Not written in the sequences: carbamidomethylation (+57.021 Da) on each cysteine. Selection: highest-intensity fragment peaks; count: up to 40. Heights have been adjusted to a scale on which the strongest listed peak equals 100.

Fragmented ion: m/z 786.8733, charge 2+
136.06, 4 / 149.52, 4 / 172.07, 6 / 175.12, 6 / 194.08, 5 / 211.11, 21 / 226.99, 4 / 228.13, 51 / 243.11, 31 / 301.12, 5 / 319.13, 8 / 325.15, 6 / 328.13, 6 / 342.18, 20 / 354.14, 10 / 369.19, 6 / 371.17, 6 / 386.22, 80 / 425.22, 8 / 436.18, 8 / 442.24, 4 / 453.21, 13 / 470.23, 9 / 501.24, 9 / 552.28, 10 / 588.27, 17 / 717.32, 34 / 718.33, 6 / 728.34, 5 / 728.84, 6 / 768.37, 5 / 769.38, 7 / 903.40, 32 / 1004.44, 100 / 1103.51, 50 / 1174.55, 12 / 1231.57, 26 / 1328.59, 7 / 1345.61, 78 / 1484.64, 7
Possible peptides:
* VQNGAVTWESDPNR - secure
PTMs: none | Molecular formula: C66H101N21O24 | Calculated mass: 1571.7328 Da | Mass error: -0.5 ppm | Intensity explained: 87% | Bonds covered: 11 of 13 | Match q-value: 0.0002 | From protein: Glucoamylase (glaA, P36914) | Order not shown by the fragments: V1-Q2, P12-N13
Matched peaks: 1004.44 -> y8; 386.22 -> y3; 1345.61 -> y12; 228.13 -> b2; 1103.51 -> y9; 717.32 -> y6; 903.40 -> y7; 243.11 -> internal-QN; 1231.57 -> y11; 211.11 -> b2-NH3; 342.18 -> b3; 588.27 -> y5; 453.21 -> b5-NH3; 1174.55 -> y10; 552.28 -> b6-NH3; 470.23 -> b5; 501.24 -> y4; 1328.59 -> y12-NH3; 369.19 -> y3-NH3; 371.17 -> internal-QNGA; 325.15 -> b3-NH3; 175.12 -> y1; 172.07 -> internal-NG; 442.24 -> a5

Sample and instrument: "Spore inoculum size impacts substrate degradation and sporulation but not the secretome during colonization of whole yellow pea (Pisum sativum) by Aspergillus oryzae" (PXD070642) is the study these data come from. The study's record names Lathyrus oleraceus and Aspergillus oryzae RIB40. Recorded for this sample: material: aqueous extract of colonized pea; time: 7 days; medium: whole yellow pea (solid-state fermentation). The sample was digested using trypsin. The instrument in this experiment was Orbitrap Exploris 480.